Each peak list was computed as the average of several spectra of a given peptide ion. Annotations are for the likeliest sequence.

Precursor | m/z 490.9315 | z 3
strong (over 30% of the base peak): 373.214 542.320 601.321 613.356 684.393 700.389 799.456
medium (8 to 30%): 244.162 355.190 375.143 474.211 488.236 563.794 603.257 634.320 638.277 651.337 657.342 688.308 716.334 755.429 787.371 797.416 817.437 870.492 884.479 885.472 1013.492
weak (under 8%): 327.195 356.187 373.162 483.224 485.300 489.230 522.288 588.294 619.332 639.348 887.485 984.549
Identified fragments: y2 +PK = 244.162, y4 +IQ = 485.300, y5 +G = 542.320, y6 +A = 613.356, y7 +A = 684.393, y8 +A = 755.429, y9 +E = 884.479, b7 = 716.334, b8 +A = 787.371, b4-H2O = 355.190, internal SADV = 373.162, internal TSAD = 375.143, y9 13C = 885.472
Proposed peptides:
1. ITSADVEAAAGIQPK (prob. 99%)
Modifications: none
Elemental formula: C63H107N17O23
Calculated mass: 1469.7726 Da
Intensity explained: 30%
Backbone bonds with an ion: 7 of 14
Order not fixed by the main ion series: I1-V6, I12-Q13, P14-K15

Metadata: The sample was sourced from Zea mays. Precursors were fragmented using CID.